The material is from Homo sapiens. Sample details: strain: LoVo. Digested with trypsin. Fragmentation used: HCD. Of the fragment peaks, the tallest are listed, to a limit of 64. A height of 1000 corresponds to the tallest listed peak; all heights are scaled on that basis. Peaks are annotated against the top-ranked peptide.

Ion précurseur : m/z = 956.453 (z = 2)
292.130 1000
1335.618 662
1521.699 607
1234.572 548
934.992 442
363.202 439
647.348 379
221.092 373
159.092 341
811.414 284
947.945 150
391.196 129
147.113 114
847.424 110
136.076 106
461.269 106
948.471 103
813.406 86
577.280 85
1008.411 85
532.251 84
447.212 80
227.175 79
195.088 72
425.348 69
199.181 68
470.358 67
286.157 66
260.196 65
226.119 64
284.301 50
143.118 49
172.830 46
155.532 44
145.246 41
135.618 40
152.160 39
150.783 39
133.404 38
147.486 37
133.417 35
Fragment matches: immonium Y at 136.076 | y1 at 147.113 | immonium W at 159.092 | b2 at 221.092 | y2 at 260.196 | internal-VW at 286.157 | b3 at 292.130 | a4 at 363.202 | b4 at 391.196 | y4 at 461.269 | b5 at 577.280 | y5 at 647.348 | y7 at 847.424 | precursor-NH3++ at 947.945 | y8 at 948.471 | y11 at 1234.572 | y12 at 1335.618 | y13 at 1521.699
Best hit: YGAVWTGDNTAEWSNLK
Confidence: very strong, 99%
Formula: C86H122N22O28
Theoretical neutral mass: 1910.8799 Da
Explained intensity: 74%
From protein: Neutral alpha-glucosidase C (GANC, Q8TET4)
Residues whose order the peaks leave open: Y1-G2, G7-N9, A11-E12, S14-N15